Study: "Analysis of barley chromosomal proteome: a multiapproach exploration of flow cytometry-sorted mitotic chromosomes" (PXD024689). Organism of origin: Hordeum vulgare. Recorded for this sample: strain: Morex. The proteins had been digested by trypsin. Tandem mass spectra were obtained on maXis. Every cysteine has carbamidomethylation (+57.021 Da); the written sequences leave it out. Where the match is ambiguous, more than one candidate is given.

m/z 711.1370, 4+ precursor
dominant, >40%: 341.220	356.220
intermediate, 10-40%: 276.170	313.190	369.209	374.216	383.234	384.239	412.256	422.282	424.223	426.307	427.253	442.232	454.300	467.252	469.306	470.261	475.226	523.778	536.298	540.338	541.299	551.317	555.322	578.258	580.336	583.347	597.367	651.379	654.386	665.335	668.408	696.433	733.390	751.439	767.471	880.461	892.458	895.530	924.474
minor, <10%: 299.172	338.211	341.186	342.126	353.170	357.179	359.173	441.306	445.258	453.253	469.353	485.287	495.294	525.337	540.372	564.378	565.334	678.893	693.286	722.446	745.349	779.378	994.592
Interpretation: VQLLEIAQVPDEHVDEFKSIEKFK
Certainty: 0.90
Share of listed intensity explained: 56%
Cleavages seen: 11 of 23
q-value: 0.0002
From protein: UTP--glucose-1-phosphate uridylyltransferase (Q43772)
Observed mass: 2840.519 Da
Order not shown by the fragments: V1-L3, P10-V14, D15-K18, S19-I20, K22-K24
Interpreted peaks: 341.220 = b3 | 356.220 = internal-LLE | 767.471 = b7 | 583.347 = b5 | 696.433 = b6 | 454.300 = b4 | 412.256 = internal-IAQV | 895.530 = b8 | 469.306 = internal-LLEI | 313.190 = internal-IAQ | 442.232 = internal-EIAQ | 422.282 = y3 | 426.307 = a4 | 424.223 = y10³⁺ | 751.439 = y6 | 276.170 = y2-H2O | 924.474 = y15²⁺ | 578.258 = internal-PDEHV | 551.317 = y4 | 565.334 = b5-H2O | 338.211 = internal-LLE-H2O | 299.172 = internal-AQV | 994.592 = b9 | 693.286 = internal-PDEHVD